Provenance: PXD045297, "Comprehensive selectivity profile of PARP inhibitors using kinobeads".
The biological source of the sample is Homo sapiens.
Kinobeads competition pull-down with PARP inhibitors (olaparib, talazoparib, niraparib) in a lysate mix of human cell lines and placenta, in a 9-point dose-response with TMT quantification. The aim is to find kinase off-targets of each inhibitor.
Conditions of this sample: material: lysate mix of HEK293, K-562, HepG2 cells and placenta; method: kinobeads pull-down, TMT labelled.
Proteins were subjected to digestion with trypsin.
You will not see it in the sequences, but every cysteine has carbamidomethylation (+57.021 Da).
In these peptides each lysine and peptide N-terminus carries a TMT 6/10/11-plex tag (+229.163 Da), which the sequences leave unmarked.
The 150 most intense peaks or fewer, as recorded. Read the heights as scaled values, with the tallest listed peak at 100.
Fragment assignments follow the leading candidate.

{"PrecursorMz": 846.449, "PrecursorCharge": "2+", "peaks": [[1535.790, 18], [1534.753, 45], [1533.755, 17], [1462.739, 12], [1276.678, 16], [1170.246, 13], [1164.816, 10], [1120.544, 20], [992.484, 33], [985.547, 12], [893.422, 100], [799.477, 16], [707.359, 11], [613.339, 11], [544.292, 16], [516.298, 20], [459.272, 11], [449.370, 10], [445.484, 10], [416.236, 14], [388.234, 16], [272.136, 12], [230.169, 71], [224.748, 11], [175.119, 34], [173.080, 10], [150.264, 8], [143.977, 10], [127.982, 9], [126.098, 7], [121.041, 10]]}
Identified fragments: y(1) +R 175.119 | y(3) +VN 388.234 | y(4) +A 459.272 | y(7) +VQL 799.477 | y(9) +GE 985.547 | y(12) +GAY 1276.678 | b(2) +GE 416.236 | b(4) +GA 544.292 | b(5) +Y 707.359 | b(7) +GE 893.422 | b(8) +V 992.484 | b(9) +Q 1120.544 | y(2)-NH3 272.136 | a(4) 516.298 | intact tag 230.169
First choice: GEGAYGEVQLAVNR (very high, 99%)
Calculated monoisotopic mass: 1690.8841 Da
Bond coverage: 9 of 13
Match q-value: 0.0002
Species: Homo sapiens